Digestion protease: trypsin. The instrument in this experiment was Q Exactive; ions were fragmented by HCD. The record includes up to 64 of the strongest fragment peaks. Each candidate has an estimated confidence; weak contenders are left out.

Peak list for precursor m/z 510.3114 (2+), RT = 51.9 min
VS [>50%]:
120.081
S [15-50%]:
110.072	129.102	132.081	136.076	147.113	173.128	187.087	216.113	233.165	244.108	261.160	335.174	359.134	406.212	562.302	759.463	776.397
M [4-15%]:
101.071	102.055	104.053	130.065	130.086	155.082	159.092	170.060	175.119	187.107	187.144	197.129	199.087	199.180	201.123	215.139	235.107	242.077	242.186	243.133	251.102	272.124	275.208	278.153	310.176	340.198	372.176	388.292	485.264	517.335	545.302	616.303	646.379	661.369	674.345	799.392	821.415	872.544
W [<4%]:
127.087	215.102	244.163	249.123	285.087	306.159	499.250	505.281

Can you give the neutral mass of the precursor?
1018.608 Da, from (m/z − 1.00728) × 2.

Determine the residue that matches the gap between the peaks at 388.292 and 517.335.
The two peaks differ by 129.043; this matches glutamate (E), residue mass 129.043.

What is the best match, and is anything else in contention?
1. FLLEELKK, 0.99

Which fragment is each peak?
immonium F 120.081, y1-H2O 129.102, a2 233.165, y6 759.463, y1 147.113, b2 261.160, LEE internal 372.176, y1-NH3 130.086, y5 646.379, y2 275.208, immonium E 102.055, y7 872.544, LLEE internal 485.264, y3 388.292, y4 517.335

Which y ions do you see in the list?
y1, y2, y3, y4, y5, y6 and y7.

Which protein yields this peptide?
Uncharacterized protein, isoform A (Dmel\CG7692, Q9VVF8), residues 365 to 372; number of other genes with the same peptide: 1.

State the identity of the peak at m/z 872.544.
mz=872.544; ion=y7; description=the last 7 residues (LLEELKK), charge 1+

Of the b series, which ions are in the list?
b2.